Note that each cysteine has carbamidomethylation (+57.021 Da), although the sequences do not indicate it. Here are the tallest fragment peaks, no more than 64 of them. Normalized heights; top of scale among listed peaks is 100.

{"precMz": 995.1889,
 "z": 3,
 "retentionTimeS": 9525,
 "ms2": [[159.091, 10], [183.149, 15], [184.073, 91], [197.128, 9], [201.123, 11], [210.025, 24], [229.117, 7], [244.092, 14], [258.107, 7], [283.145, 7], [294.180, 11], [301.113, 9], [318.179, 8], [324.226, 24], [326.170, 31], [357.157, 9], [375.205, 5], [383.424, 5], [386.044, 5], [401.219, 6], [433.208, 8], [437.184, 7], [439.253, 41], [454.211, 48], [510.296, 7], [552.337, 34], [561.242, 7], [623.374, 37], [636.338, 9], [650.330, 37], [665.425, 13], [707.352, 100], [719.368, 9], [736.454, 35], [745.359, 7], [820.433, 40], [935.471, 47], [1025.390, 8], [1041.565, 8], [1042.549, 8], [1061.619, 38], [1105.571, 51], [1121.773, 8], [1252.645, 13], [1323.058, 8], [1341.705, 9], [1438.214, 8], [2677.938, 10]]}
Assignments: 183.149 -> a2+, 197.128 -> int. PV, 201.123 -> int. LD-CO, 229.117 -> int. LD, 244.092 -> int. DQ, 258.107 -> int. QE, 294.180 -> y2+, 301.113 -> int. GGAD, 318.179 -> int. FGL, 324.226 -> b3+, 326.170 -> int. PLD, 357.157 -> int. PVC, 433.208 -> int. FGLD, 437.184 -> y3-NH3+, 439.253 -> int. PILD, 454.211 -> y3+, 552.337 -> b5+, 623.374 -> int. PILDIA, 650.330 -> y5+, 665.425 -> b6+, 707.352 -> y6+, 736.454 -> b7+, 820.433 -> y7+, 935.471 -> y8+, 1061.619 -> b10+, 1105.571 -> y10+, 1252.645 -> y11+
Top candidate: LPILDIAPLDIGGADQEFGLDIGPVCFK
Confidence: very likely
Mods: only the fixed ones; Monoisotopic mass: 2982.5412 Da; Intensity explained: 73%; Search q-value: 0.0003; Source protein: Collagen alpha-2(I) chain isoform X1 (LOC106588939, A0A1S3Q205); Position in protein: 1329-1356

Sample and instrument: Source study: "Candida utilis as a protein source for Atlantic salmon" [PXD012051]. The biological source of the sample is Salmo salar. Atlantic salmon were fed a fishmeal control diet or diets with soybean meal and/or Candida utilis yeast to study distal intestine responses and plasma proteome changes. Plasma from four fish per diet (fishmeal, soybean meal, soybean meal plus 200 g/kg C. utilis, fishmeal plus 200 g/kg C. utilis) was sampled after 30 days of feeding and analysed by label-free proteomics. For digestion, trypsin was used. Acquired on Q Exactive.